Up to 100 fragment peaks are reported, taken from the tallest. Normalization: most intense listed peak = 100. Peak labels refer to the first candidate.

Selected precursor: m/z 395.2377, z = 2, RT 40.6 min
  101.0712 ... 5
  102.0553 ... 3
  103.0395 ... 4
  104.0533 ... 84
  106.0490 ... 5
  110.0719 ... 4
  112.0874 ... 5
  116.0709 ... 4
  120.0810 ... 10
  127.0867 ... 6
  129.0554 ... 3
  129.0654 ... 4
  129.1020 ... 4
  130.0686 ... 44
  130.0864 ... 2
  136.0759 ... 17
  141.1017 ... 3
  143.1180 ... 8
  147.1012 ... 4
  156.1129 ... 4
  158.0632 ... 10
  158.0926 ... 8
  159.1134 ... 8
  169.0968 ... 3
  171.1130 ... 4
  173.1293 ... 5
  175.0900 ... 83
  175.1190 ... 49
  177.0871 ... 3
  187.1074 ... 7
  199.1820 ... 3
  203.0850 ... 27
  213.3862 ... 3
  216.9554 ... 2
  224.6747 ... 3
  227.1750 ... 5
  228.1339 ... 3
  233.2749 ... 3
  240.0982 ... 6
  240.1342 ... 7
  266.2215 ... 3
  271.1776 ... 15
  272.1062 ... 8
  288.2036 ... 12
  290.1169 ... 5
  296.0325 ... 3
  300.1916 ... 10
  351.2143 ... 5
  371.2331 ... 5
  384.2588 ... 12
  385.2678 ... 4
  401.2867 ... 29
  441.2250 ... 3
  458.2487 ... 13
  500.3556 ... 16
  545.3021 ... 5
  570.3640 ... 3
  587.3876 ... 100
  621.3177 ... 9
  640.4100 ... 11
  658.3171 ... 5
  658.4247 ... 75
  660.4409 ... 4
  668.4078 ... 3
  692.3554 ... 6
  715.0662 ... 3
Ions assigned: [(175.1190, "y1"), (288.2036, "y2"), (401.2867, "y3"), (500.3556, "y4"), (587.3876, "y5"), (658.4247, "y6"), (203.0850, "b2"), (290.1169, "b3"), (158.0926, "y1-NH3"), (271.1776, "y2-NH3"), (384.2588, "y3-NH3"), (570.3640, "y5-NH3"), (640.4100, "y6-H2O"), (272.1062, "b3-H2O"), (175.0900, "a2"), (159.1134, "internal-SV-CO"), (169.0968, "internal-SV-H2O"), (187.1074, "internal-SV"), (199.1820, "internal-LL-CO"), (227.1750, "internal-LL"), (300.1916, "internal-SVL"), (104.0533, "immonium M"), (112.0874, "immonium R-NH3")]
Rank 1: MASVLLR [almost certain, 99%]
Chemical formula: C34H64N10O9S
Calculated mass: 788.4578 Da
Error: +3.8 ppm
Explained intensity: 70%
Bond coverage: 6 of 6
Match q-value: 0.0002

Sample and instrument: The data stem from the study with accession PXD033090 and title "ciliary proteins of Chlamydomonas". Sample: Chlamydomonas reinhardtii. The sample: strain: 21gr (CC-1690, mt+); genotype: wild type; material: cilia. Cleaved with trypsin. The instrument was Q Exactive HF, and the fragmentation method was HCD.